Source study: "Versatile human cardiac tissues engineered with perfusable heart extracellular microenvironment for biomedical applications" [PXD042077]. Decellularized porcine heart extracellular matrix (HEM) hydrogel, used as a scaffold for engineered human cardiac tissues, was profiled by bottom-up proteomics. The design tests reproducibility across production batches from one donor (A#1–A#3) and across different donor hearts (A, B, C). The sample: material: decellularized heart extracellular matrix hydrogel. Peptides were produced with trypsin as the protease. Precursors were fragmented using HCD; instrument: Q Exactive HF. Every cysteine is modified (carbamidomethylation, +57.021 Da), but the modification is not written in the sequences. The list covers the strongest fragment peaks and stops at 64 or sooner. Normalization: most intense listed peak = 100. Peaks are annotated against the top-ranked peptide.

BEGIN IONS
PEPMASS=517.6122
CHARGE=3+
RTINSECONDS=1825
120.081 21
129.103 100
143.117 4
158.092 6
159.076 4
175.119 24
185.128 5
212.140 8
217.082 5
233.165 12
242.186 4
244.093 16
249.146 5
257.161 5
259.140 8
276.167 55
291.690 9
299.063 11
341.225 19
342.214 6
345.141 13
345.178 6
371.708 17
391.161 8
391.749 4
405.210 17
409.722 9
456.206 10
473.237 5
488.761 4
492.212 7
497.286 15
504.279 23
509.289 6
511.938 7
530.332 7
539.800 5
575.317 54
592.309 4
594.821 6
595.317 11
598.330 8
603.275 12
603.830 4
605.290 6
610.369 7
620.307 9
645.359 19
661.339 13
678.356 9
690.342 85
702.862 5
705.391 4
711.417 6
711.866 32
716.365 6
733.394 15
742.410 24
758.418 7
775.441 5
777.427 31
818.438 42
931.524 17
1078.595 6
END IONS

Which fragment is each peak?
mz,ion
175.119,y(1)
276.167,y(2)
405.210,y(3)
504.279,y(4)
575.317,y(5)
690.342,y(6)
818.438,y(7)
409.722,y(7) 2+
931.524,y(8)
1078.595,y(9)
539.800,y(9) 2+
603.830,y(10) 2+
661.339,y(11) 2+
711.866,y(12) 2+
345.178,b(3)
473.237,b(4)
620.307,b(5)
733.394,b(6)
488.761,b(8) 2+
158.092,y(1)-NH3
259.140,y(2)-NH3
594.821,y(10)-H2O 2+
595.317,y(10)-NH3 2+
702.862,y(12)-H2O 2+
212.140,b(2)-H2O
456.206,b(4)-NH3
603.275,b(5)-NH3
716.365,b(6)-NH3
592.309,a(5)
705.391,a(6)
511.938,precursor-NH3 3+
217.082,internal TD
242.186,internal LK
244.093,internal DQ
345.141,internal TDQ
391.161,internal DQF
492.212,internal TDQF
120.081,imm. F

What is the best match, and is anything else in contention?
KTDQFLKDAVETR
ID confidence: firm, 99%
Alternatives: n/a

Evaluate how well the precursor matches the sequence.
Since the calculated m/z is 517.6106, the error works out to +3.1 ppm.

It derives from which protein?
Ubiquinone biosynthesis protein (COQ9, A0A8D0T5R2), residues 176 to 188 (not unique: other genes encoding it, 6).